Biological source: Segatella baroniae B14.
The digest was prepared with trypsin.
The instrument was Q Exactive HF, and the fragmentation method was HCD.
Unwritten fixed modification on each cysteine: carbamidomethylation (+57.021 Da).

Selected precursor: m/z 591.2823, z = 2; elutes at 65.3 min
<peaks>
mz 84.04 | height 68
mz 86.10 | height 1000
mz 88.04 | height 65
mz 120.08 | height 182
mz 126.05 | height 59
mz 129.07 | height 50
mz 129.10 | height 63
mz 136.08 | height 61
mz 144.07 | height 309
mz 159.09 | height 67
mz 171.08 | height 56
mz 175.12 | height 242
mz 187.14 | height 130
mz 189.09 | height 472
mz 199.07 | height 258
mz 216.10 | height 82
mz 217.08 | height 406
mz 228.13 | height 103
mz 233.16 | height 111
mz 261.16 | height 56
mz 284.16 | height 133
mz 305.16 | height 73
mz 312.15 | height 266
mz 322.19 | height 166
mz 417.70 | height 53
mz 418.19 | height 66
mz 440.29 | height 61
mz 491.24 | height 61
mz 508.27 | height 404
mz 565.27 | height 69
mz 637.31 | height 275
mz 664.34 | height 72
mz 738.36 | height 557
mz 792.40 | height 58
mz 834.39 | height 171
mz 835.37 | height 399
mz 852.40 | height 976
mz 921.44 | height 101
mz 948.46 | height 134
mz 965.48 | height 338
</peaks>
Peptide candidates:
  DTLNTEWFR [0.99]
PTMs: none; Formula: C53H76N14O17; Intensity explained: 83%; Neutral mass: 1180.550 Da; Residues whose order the peaks leave open: D1-T2
Explained peaks: 84.04 imm E-H2O | 86.10 imm L/I | 88.04 a1 | 120.08 imm F | 159.09 imm W | 175.12 y1 | 189.09 a2 | 199.07 b2-H2O | 216.10 int NT | 217.08 b2 | 228.13 int LN | 305.16 y2-NH3 | 312.15 b3-H2O | 322.19 y2 | 417.70 y6-H2O++ | 418.19 y6-NH3++ | 491.24 y3-NH3 | 508.27 y3 | 637.31 y4 | 738.36 y5 | 834.39 y6-H2O | 835.37 y6-NH3 | 852.40 y6 | 948.46 y7-NH3 | 965.48 y7